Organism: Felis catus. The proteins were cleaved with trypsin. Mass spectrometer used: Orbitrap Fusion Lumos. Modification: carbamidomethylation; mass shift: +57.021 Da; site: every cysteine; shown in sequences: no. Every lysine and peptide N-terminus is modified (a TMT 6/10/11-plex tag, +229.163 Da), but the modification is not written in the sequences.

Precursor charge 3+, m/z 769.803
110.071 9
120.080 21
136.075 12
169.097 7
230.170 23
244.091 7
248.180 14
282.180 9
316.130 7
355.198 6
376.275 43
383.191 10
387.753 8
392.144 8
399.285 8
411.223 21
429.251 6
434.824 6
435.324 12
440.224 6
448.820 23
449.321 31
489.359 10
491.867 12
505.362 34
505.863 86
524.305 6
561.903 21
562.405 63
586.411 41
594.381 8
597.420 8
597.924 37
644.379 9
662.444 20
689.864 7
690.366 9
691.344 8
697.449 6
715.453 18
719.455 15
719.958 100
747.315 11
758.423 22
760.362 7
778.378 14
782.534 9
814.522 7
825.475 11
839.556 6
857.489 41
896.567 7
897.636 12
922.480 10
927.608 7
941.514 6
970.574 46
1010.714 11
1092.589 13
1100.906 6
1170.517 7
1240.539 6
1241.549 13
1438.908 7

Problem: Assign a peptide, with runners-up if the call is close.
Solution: VVSENVIPALELVEPIK
Conf.: 99%
Competing matches: -

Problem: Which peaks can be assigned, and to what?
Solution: 376.275 y1; 489.359 y2; 586.411 y3; 715.453 y4; 814.522 y5; 927.608 y6; 644.379 b4; 758.423 b5; 857.489 b6; 970.574 b7; 697.449 y4-H2O; 282.180 internal-IPA; 411.223 internal-PALE; 524.305 internal-PALEL; 230.170 tag ion

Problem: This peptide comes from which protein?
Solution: Prosaposin (PSAP, A0ABI7YHN0), residues 334 to 350.

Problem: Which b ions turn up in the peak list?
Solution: b4, b5, b6 and b7.